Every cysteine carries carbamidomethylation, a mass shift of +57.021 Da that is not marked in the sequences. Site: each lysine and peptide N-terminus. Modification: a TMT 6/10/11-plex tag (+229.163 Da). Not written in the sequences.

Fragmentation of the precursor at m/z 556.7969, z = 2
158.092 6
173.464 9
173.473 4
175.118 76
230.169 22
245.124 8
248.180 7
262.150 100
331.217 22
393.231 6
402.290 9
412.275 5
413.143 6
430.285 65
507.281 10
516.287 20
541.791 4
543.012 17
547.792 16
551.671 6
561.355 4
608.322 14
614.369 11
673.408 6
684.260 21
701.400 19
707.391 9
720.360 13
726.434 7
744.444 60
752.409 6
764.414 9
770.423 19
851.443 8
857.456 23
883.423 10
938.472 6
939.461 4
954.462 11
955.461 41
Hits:
1. YSQVGSSR (prob. 99%)
PTMs: only the fixed ones | Formula: C44[13C]4H78N13[15N]O16 | Theoretical neutral mass: 1111.5825 Da | Error: -2.9 ppm | Explained intensity: 41% | Cleavages seen: 6 of 7 | Protein match: Uncharacterized protein (CTHT_0048270, G0SAY8) | Protein's organism: Chaetomium thermophilum | Measured neutral mass: 1111.579 Da
Ion assignments:
158.092 6 y1-NH3
173.464 9 n/a
173.473 4 n/a
175.118 76 y1
230.169 22 whole tag
245.124 8 y2-NH3
248.180 7 n/a
262.150 100 y2
331.217 22 n/a
393.231 6 b1
402.290 9 n/a
412.275 5 n/a
413.143 6 n/a
430.285 65 n/a
507.281 10 n/a
516.287 20 n/a
541.791 4 n/a
543.012 17 n/a
547.792 16 p-H2O 2+
551.671 6 n/a
561.355 4 n/a
608.322 14 b3
614.369 11 n/a
673.408 6 n/a
684.260 21 n/a
701.400 19 n/a
707.391 9 b4
720.360 13 y7
726.434 7 n/a
744.444 60 n/a
752.409 6 n/a
764.414 9 b5
770.423 19 n/a
851.443 8 b6
857.456 23 n/a
883.423 10 n/a
938.472 6 b7
939.461 4 n/a
954.462 11 n/a
955.461 41 n/a

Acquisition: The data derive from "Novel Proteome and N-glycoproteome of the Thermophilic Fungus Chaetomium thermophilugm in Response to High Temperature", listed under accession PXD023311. The analysed material came from Thermochaetoides thermophila. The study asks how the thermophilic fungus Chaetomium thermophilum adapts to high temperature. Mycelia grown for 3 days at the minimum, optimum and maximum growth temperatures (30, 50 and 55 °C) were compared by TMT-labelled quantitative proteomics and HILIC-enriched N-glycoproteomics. Digestion protease: trypsin. Spectra were acquired by HCD fragmentation; the instrument was Q Exactive Plus.